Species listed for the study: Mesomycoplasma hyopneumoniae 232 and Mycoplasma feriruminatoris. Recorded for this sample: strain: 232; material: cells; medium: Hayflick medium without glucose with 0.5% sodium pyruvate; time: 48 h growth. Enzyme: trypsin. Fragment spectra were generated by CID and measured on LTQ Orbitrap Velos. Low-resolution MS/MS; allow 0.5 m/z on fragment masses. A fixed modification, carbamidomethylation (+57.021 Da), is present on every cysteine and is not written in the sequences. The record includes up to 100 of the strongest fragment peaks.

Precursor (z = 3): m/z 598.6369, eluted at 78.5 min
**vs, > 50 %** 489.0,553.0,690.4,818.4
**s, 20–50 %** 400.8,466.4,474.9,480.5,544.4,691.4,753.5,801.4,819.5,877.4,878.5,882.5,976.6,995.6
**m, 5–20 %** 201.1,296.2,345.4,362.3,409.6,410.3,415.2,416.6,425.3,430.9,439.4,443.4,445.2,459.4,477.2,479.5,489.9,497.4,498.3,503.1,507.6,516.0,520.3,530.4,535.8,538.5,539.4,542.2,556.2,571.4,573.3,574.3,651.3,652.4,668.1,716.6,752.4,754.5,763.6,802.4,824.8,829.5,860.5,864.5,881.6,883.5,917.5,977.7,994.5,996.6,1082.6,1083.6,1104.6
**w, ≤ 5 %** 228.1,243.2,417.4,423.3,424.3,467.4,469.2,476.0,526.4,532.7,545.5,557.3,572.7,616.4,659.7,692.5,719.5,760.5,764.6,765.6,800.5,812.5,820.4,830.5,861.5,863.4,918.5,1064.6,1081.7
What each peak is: 362.3 y_3 +NTK; 477.2 y_4 +D; 690.4 y_6 +VN; 818.4 y_7 +Q; 409.6 y_7 2+; 917.5 y_8 +V; 459.4 y_8 2+; 469.2 b_4; 616.4 b_5 +F; 763.6 b_6 +F; 877.4 b_7 +N; 439.4 b_7 2+; 976.6 b_8 +V; 489.0 b_8 2+; 1104.6 b_9 +Q; 553.0 b_9 2+; 573.3 y_5-H2O; 574.3 y_5-NH3; 400.8 y_7-H2O 2+; 201.1 b_2-H2O; 691.4 y_6 M+1; 764.6 b_6 M+1; 819.5 y_7 M+1; 878.5 b_7 M+1; 918.5 y_8 M+1; 977.7 b_8 M+1
What it could be:
#1 FAHLFFNVQVNDNTK (99%)
PTMs: none
Molecular formula: C83H120N22O23
Cleavages seen: 8 of 14
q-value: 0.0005
Source protein: P110 membrane protein (p110, Q600G1)
Protein positions: 107-121
Stretches of unproven order: F1-L4, V10-N11, N13-K15